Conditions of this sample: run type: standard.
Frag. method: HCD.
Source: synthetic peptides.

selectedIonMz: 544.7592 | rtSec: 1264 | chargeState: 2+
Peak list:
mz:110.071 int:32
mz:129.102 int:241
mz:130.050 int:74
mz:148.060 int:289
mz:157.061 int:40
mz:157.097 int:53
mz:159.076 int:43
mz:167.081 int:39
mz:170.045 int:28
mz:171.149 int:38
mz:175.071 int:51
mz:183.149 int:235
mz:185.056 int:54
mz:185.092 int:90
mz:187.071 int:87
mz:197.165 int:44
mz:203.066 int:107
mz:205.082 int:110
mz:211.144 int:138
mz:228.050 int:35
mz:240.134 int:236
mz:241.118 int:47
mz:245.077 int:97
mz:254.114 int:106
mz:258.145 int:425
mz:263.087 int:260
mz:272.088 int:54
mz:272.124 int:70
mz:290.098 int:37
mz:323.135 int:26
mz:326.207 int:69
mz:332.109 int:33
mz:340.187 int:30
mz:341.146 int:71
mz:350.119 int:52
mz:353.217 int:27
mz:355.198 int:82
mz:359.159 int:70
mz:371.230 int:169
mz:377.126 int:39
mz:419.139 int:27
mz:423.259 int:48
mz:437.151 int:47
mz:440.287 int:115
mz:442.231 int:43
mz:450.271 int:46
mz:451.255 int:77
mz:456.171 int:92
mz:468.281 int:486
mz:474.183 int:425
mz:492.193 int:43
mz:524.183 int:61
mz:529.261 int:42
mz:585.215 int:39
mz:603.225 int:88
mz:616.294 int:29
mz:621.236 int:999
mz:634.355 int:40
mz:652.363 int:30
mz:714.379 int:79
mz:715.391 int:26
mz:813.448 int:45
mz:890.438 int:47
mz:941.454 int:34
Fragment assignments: y1 (148.06); y2 (263.09); y3 (350.12); y4 (437.15); y5 (524.18); y6 (621.24); b2 (258.15); b3 (355.20); b4 (468.28); b6 (652.36); b9 (941.45); y1-H2O (130.05); y2-H2O (245.08); y3-H2O (332.11); y4-H2O (419.14); y6-H2O (603.23); b2-H2O (240.13); b2-NH3 (241.12); b4-H2O (450.27); b4-NH3 (451.26); b6-H2O (634.36); a4 (440.29); internal SS-H2O (157.06); internal PS-CO (157.10); internal PS-H2O (167.08); internal SS (175.07); internal PI-CO (183.15); internal SD-H2O (185.06); internal PS (185.09); internal SD (203.07); internal PI (211.14); internal PSS-H2O (254.11); internal SSD-H2O (272.09); internal PSS (272.12); internal SSD (290.10); internal EPI (340.19); internal PSSSD (474.18)
Peptide matches:
1. KEPIPSSSDE	almost certain
Mods: none | Calculated monoisotopic mass: 1087.5033 Da | Matched intensity: 76% | Stretches of unproven order: K1-E2